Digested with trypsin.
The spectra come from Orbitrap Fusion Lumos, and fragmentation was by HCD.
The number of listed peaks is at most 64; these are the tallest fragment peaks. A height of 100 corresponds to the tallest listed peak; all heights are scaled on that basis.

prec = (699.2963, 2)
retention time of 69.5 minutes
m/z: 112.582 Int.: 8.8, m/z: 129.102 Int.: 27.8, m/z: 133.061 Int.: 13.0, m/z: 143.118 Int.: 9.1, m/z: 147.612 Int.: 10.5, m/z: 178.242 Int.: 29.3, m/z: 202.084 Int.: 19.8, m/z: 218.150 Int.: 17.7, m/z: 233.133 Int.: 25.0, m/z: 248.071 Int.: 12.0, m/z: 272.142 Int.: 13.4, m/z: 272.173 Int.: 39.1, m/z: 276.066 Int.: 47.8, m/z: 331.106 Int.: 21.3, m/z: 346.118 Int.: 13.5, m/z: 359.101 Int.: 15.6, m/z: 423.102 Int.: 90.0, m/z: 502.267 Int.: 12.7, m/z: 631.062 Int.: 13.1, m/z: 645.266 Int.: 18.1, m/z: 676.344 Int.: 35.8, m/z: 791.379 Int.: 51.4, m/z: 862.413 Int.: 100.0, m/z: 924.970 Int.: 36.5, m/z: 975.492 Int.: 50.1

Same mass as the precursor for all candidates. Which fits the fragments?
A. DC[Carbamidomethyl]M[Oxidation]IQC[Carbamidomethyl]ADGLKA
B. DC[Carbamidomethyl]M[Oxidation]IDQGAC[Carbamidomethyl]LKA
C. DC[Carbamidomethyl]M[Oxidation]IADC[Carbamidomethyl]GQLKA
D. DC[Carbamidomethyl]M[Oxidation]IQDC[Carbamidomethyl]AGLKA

DC[Carbamidomethyl]M[Oxidation]IADC[Carbamidomethyl]GQLKA (C). Matched fragment ions of the b and y series: 5 for A, 5 for B, 7 for C and 5 for D.

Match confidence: very strong, 99%
Identified fragments:
218.150 → y(2)
248.071 → a(2)
276.066 → b(2)
346.118 → internal C[Carbamidomethyl]GQ
359.101 → b(3)-64
423.102 → b(3)
676.344 → y(6)
791.379 → y(7)
862.413 → y(8)
975.492 → y(9)